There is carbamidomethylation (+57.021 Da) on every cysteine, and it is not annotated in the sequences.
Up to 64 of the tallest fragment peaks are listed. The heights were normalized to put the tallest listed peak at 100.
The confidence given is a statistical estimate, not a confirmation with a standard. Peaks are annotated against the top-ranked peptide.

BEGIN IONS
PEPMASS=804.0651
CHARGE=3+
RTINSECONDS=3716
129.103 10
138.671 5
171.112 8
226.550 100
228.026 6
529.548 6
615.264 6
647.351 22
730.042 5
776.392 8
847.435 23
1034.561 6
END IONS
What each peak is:
- y5, 647.35
- y6, 776.39
- y7, 847.44
- b2, 171.11
Possible sequences:
- LGEELQYEKESASVAEPEFVR	low, 60%
- another sequence or form	low, 40%
Neutral mass: 2409.173 Da

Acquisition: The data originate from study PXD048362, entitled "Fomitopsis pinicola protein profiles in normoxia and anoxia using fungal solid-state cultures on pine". The sample originates from Fomitopsis pinicola. Digested with trypsin. Instrument: Orbitrap Exploris 480.